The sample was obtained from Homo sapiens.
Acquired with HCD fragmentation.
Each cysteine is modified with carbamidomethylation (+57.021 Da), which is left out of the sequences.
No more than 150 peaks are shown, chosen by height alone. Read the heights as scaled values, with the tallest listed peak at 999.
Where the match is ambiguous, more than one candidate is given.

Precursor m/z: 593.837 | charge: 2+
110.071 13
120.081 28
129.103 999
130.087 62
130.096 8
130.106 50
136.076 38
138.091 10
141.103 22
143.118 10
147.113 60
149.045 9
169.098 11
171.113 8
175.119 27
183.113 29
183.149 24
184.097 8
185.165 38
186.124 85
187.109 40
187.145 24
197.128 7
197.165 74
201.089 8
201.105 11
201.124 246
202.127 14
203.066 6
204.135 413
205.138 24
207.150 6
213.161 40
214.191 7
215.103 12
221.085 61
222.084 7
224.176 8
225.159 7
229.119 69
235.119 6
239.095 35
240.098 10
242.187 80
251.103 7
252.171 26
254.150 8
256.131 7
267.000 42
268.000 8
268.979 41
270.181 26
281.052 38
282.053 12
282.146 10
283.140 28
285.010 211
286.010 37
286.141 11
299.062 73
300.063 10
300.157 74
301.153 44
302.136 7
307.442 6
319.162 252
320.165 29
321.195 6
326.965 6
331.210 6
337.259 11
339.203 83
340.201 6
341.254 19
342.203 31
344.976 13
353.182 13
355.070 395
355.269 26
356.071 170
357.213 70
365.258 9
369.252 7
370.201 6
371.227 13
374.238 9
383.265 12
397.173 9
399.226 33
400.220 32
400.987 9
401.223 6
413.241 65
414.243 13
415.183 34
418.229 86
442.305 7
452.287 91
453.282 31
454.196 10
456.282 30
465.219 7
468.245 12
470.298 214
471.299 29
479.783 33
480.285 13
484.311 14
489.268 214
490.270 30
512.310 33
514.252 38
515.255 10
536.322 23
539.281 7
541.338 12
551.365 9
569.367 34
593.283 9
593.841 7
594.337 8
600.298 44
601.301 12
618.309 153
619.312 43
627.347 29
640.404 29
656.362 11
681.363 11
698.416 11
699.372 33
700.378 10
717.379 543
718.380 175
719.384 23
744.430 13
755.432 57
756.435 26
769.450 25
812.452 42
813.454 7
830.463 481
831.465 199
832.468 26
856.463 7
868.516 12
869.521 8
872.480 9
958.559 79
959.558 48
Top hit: EVKIVEAVDGK
Posterior probability: 0.99
Mods: none | Theoretical neutral mass: 1185.6605 Da | Bond coverage: 9 of 10 | Taxon: Homo sapiens | Observed mass: 1185.659 Da
Assigned peaks:
129.103,y1-H2O
130.087,y1-NH3
130.106,y1-H2O 13C
143.118,internal-AV-CO
147.113,y1
171.113,internal-AV
185.165,internal-IV-CO
186.124,y2-H2O
187.109,y2-NH3
201.089,internal-EA
201.124,a2
202.127,a2 13C
204.135,y2
205.138,y2 13C
213.161,internal-IV
214.191,internal-KI-CO
215.103,internal-VD
229.119,b2
242.187,internal-KI
282.146,internal-VEA-H2O
286.141,internal-AVD
300.157,internal-VEA
301.153,y3-H2O
302.136,y3-NH3
319.162,y3
320.165,y3 13C
339.203,b3-H2O
341.254,internal-VKI
342.203,internal-IVE
357.213,b3
399.226,internal-VEAV
400.220,y4-H2O
401.223,y4-H2O 13C
413.241,internal-IVEA
414.243,internal-IVEA 13C
415.183,internal-EAVD
418.229,y4
442.305,a4
452.287,b4-H2O
470.298,b4
471.299,b4 13C
479.783,y9^2
480.285,y9^2 13C
489.268,y5
490.270,y5 13C
569.367,b5
593.841,parent^2
594.337,parent^2 13C
600.298,y6-H2O
601.301,y6-H2O 13C
618.309,y6
619.312,y6 13C
698.416,b6
699.372,y7-H2O
700.378,y7-H2O 13C
717.379,y7
718.380,y7 13C
719.384,y7 13C2
769.450,b7
812.452,y8-H2O
813.454,y8-H2O 13C
830.463,y8
831.465,y8 13C
832.468,y8 13C2
868.516,b8
869.521,b8 13C
958.559,y9
959.558,y9 13C